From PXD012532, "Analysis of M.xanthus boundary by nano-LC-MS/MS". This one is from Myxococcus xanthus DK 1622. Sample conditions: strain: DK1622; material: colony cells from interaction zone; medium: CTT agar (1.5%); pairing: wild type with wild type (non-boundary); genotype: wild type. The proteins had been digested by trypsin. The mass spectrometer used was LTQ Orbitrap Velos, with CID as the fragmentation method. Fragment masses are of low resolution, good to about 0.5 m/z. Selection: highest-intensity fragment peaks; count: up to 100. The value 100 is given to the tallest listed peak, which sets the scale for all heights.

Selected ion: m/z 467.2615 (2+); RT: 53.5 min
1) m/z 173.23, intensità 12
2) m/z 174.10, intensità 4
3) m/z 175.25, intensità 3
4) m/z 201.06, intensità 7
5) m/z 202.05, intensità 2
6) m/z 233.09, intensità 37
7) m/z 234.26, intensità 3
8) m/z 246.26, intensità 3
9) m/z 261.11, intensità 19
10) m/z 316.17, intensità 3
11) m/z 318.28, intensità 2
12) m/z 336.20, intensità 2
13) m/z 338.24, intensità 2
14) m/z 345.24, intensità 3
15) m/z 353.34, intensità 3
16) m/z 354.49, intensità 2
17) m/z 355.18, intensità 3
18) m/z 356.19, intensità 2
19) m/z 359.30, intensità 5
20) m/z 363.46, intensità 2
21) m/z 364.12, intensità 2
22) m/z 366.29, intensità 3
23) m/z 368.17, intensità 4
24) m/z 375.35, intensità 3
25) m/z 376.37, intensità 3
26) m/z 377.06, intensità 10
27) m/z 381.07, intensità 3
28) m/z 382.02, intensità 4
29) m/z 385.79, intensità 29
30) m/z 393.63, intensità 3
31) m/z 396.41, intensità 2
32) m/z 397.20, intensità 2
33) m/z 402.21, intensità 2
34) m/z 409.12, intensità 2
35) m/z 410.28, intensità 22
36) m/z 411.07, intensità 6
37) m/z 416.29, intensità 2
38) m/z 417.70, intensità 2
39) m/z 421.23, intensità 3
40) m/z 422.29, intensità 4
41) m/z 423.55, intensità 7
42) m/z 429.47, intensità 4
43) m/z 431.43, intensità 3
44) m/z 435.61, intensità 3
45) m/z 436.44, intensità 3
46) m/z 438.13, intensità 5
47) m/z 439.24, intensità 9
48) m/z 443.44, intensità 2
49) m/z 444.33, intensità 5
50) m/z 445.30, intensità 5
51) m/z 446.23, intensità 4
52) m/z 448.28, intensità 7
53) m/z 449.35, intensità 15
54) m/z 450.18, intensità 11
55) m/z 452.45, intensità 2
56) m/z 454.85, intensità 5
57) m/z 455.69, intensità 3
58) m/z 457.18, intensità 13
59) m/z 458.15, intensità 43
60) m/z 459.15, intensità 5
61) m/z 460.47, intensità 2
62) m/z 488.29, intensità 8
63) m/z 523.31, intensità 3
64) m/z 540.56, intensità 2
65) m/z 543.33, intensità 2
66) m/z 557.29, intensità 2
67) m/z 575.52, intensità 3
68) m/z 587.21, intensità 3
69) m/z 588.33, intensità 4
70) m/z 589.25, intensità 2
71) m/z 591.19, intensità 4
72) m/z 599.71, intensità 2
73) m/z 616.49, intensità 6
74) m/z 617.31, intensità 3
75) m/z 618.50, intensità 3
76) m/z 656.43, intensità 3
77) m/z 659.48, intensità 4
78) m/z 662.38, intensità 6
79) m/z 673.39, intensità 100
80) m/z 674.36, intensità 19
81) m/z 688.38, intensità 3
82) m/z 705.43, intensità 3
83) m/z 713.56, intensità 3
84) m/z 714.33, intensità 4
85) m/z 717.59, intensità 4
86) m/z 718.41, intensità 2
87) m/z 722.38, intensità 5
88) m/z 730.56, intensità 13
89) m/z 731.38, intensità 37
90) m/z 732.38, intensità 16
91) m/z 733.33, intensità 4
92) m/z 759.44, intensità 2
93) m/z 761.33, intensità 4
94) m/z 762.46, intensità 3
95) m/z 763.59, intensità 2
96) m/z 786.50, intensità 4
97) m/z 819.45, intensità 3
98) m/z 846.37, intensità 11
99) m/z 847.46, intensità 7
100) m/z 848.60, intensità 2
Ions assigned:
* 233.09 = a2
* 246.26 = y2
* 261.11 = b2
* 318.28 = b3
* 359.30 = y3
* 458.15 = p-H2O^2
* 488.29 = y4
* 557.29 = b5-H2O
* 673.39 = y6
* 674.36 = y6 isotope
* 688.38 = b6
* 759.44 = b7
Putative peptide: LFGQELAR [confident]
Modifications: none | Share of listed intensity explained: 35% | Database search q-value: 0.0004 | From protein: histidine kinase (cheA, Q1D353) | Precursor neutral mass: 932.508 Da | Order taken from the database: L1-F2